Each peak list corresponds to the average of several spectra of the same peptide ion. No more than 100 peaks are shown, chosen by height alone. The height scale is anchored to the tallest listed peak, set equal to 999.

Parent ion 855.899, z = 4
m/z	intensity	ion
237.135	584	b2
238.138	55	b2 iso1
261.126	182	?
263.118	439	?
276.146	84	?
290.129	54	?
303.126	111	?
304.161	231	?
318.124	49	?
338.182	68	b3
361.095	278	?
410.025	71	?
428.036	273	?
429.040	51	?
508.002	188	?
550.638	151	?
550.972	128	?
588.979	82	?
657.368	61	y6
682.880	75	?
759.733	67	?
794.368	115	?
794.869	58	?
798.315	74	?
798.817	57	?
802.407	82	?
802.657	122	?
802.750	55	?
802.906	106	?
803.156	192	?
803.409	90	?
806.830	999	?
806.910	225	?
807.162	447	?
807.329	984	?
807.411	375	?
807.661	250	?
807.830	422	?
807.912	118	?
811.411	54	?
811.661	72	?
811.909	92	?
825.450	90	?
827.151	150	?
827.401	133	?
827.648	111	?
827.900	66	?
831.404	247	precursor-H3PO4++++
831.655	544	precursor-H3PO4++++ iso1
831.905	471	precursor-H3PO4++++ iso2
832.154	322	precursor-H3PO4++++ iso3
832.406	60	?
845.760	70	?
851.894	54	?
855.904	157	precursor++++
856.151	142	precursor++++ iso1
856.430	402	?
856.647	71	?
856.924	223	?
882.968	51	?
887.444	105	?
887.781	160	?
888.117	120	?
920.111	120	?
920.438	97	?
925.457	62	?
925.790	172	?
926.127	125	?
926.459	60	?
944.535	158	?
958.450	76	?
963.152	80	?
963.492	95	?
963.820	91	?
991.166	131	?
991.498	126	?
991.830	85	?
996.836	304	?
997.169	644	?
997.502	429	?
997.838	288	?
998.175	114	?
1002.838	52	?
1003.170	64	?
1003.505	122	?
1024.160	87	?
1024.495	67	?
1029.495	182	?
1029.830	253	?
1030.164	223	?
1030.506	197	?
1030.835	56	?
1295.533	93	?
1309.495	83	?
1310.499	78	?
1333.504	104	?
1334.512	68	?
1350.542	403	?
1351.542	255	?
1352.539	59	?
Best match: HVTLNGS(+79.97)EESIITDDERPFVAH(+79.97)RPSAVQR
ID confidence: uncertain, 40%
Could also be: HVTLNGSEES(+79.97)IITDDERPFVAH(+79.97)RPSAVQR (outside chance, 20%)
Localization is not certain.

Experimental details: Sample source (organism): Escherichia coli. Ion dissociation was performed by HCD.